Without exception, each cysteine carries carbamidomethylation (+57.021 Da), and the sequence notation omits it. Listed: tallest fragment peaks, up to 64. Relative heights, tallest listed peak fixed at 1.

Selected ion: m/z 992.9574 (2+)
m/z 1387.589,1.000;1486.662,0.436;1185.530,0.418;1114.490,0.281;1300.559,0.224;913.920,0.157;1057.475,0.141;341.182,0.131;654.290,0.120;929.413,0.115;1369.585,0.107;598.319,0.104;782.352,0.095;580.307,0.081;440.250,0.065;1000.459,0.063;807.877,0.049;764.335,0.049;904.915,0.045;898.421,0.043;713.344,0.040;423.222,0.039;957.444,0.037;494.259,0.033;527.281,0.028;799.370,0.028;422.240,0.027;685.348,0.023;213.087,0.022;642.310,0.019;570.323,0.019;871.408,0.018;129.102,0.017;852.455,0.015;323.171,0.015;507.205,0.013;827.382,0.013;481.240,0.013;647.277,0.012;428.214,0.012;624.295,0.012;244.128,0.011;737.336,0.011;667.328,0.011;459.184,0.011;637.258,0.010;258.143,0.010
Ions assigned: 423.222 (y3 +FEK), 494.259 (y4 +A), 654.290 (y5 +C), 782.352 (y6 +Q), 929.413 (y7 +F), 1000.459 (y8 +A), 1057.475 (y9 +G), 1114.490 (y10 +G), 1185.530 (y11 +A), 1300.559 (y12 +D), 1387.589 (y13 +S), 1486.662 (y14 +V), 807.877 (y15 2+ +K), 913.920 (y17 2+ +PD), 957.444 (y18 2+ +S), 598.319 (b6), 685.348 (b7 +S), 871.408 (b9 +DA), 129.102 (y1-H2O), 258.143 (y2-H2O), 637.258 (y5-NH3), 764.335 (y6-H2O), 1369.585 (y13-H2O), 799.370 (y15-NH3 2+), 904.915 (y17-H2O 2+), 481.240 (b5-H2O), 580.307 (b6-H2O), 570.323 (a6), 213.087 (internal-PD), 244.128 (internal-DK), 341.182 (internal-PDK), 428.214 (internal-SPDK), 440.250 (internal-PDKV), 527.281 (internal-PDKVS), 642.310 (internal-PDKVSD)
Best hit: ASPDKVSDAGGAFQCAFEK
Assignment confidence: 99%
Formula: C85H129N23O30S
Explained intensity: 95%
Observed mass: 1983.900 Da
Order taken from the database: P3-D4, F17-K19

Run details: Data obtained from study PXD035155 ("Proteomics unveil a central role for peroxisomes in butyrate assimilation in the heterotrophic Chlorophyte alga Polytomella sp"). Source species: Polytomella sp. SAG 198.80. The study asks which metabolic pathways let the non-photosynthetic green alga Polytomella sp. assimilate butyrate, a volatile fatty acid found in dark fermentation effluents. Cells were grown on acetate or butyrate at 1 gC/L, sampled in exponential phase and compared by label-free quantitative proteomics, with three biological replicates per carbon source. The sample: strain: SAG 198.80; material: cells; medium: HAP medium with acetate (1 gC/L); time: exponential growth phase. Proteolysis was carried out with trypsin. What were the spectra measured on? Q Exactive HF.